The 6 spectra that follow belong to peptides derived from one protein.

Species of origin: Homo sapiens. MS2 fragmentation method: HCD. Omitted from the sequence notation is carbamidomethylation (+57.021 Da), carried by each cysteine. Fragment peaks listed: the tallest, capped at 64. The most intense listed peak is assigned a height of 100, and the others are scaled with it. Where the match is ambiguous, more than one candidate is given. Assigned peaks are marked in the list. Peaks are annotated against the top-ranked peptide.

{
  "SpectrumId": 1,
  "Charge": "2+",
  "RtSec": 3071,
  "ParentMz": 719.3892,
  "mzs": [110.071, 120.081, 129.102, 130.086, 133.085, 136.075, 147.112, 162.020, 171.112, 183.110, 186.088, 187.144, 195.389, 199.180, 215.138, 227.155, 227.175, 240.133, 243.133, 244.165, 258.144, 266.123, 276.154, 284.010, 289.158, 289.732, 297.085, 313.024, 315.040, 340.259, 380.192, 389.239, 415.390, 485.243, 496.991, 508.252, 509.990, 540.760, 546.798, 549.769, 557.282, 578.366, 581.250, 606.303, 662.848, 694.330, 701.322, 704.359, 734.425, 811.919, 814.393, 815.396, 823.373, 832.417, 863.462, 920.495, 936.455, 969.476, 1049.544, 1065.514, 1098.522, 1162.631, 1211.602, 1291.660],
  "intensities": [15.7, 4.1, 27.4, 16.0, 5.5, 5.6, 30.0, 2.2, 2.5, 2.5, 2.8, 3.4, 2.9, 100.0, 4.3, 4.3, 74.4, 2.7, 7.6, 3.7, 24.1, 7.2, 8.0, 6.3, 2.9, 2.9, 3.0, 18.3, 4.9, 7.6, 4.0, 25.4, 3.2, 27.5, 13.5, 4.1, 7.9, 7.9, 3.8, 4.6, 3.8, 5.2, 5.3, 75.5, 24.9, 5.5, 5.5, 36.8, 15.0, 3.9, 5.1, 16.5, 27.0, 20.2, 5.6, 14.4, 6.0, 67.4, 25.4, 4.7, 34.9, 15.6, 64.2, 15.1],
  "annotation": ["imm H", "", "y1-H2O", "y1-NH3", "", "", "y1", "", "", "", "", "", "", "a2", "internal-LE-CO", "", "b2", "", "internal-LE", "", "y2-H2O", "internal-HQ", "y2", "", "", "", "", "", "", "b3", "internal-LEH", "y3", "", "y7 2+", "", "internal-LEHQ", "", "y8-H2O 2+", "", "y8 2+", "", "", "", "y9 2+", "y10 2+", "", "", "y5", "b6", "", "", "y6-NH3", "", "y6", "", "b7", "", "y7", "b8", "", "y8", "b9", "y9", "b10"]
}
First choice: LILEHQWELEK [99%]

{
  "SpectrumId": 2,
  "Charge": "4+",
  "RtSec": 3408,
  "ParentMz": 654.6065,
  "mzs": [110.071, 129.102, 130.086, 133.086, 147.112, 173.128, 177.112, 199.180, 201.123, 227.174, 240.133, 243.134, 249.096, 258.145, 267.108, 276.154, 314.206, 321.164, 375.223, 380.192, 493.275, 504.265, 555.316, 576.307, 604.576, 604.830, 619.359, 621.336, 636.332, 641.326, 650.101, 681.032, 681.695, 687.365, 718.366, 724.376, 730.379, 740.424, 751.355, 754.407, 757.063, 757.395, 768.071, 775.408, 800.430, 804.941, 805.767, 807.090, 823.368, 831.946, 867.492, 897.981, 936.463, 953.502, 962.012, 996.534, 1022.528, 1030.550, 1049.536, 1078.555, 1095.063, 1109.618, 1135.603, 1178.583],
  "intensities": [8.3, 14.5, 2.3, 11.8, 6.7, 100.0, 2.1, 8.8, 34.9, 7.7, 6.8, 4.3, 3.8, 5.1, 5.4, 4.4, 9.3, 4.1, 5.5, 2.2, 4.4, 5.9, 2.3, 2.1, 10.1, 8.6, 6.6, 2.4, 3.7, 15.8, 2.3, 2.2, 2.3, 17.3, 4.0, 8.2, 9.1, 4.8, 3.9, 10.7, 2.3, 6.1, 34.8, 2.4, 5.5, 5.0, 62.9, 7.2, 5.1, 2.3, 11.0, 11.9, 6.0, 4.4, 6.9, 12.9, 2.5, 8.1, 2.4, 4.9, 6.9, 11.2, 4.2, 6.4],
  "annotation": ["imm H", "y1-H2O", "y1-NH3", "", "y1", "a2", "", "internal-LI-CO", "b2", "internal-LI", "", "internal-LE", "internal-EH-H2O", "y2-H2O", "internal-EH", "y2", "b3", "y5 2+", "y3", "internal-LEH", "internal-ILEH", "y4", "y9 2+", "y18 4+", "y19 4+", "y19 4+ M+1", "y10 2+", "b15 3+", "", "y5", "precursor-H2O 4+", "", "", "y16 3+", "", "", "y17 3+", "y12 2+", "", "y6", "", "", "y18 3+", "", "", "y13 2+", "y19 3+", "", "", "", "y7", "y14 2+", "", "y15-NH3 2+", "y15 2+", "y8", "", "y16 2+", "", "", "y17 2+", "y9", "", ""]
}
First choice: SLILEHQWELEKLELLHEVEK [99%]

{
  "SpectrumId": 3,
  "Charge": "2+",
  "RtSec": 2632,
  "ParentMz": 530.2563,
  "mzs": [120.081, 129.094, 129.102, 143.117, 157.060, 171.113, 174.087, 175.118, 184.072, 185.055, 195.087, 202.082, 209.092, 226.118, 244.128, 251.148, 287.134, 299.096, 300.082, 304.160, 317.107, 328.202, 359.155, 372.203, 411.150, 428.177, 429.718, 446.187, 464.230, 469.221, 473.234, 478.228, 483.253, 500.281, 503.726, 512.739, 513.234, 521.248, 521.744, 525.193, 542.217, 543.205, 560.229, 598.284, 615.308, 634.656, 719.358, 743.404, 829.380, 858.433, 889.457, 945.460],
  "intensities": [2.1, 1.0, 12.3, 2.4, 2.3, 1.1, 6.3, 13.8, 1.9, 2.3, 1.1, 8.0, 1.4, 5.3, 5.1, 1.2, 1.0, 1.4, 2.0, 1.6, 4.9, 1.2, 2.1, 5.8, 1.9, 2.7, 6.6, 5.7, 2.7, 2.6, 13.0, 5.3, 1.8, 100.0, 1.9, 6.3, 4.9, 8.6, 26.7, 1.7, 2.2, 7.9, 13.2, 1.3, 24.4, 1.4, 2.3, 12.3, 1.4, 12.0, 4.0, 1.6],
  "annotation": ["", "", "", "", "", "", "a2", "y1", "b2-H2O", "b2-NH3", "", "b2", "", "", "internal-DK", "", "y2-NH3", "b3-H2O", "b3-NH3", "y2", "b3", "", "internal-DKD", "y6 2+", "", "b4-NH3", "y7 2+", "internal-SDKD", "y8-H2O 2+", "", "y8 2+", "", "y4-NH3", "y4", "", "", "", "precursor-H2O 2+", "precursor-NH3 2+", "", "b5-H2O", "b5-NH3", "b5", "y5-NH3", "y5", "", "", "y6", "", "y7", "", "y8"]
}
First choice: NSDKDPVER [99%]

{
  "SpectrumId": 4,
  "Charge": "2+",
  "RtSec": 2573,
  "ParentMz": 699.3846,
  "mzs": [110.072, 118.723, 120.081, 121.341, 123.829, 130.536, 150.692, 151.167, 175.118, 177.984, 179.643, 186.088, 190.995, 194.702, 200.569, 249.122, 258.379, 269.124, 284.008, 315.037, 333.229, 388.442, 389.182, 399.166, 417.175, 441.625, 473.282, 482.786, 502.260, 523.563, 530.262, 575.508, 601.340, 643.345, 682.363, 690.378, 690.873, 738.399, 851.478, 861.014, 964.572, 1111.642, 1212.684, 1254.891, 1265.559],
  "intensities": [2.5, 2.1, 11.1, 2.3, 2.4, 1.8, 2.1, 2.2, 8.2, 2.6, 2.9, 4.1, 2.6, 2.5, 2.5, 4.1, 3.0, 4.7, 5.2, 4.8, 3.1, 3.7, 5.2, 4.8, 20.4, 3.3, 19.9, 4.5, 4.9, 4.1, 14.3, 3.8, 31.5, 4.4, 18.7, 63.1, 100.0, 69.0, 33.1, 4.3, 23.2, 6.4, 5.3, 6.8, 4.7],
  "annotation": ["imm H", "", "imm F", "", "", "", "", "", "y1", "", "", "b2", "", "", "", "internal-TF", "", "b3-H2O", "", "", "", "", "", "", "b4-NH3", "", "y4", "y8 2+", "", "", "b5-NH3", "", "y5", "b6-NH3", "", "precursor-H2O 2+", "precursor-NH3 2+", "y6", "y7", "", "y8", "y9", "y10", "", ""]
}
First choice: QGTFLLHQGIQR [99%]

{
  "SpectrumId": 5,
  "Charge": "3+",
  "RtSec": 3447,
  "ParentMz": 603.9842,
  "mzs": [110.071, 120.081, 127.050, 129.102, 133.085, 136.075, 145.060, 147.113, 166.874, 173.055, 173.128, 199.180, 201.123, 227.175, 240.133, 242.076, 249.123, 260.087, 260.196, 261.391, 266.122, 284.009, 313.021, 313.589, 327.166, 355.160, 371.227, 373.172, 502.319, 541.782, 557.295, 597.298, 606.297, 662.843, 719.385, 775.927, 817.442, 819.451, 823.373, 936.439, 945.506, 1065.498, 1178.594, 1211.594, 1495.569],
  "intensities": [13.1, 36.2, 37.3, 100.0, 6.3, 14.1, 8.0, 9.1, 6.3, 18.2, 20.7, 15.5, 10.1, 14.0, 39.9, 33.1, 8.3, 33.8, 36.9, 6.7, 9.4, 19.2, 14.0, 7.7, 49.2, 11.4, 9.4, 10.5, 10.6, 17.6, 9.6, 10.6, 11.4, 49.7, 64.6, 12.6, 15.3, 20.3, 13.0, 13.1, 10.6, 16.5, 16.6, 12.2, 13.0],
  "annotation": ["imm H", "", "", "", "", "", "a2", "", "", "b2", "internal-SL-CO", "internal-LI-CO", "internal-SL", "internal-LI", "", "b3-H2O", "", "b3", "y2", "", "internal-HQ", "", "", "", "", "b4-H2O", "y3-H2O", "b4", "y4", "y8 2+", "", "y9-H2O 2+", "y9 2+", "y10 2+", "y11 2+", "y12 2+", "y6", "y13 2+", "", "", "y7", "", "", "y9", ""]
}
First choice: GDSLILEHQWELEKL [99%]

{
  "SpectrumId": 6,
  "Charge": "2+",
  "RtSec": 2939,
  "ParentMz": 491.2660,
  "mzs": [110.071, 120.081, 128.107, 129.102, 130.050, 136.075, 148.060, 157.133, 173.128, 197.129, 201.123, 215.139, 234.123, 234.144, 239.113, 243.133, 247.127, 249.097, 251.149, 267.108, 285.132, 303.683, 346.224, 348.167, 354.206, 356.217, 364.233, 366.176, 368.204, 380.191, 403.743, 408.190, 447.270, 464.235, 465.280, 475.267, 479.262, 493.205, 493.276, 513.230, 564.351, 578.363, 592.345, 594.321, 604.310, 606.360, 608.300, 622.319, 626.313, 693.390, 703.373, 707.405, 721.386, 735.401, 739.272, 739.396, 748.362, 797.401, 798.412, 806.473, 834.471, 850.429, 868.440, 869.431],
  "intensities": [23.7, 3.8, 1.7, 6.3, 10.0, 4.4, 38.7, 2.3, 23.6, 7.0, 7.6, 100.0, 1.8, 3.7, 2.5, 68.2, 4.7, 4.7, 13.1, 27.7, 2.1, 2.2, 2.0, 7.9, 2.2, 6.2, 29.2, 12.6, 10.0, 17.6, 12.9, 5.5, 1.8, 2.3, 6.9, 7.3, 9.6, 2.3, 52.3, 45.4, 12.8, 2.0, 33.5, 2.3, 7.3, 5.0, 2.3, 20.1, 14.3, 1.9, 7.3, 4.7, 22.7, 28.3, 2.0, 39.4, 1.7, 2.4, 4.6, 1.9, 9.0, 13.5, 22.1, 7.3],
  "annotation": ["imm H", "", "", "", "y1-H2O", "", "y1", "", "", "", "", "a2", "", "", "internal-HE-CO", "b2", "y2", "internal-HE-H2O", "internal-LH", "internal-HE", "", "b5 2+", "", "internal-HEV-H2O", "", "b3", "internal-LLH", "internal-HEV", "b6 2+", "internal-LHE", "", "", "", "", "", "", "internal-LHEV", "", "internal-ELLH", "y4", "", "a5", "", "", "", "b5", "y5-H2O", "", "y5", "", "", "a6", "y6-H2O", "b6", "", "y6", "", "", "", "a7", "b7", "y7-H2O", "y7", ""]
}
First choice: LELLHEVE [99%]

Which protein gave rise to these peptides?
Kinesin-like protein KIF1B (KIF1B, O60333).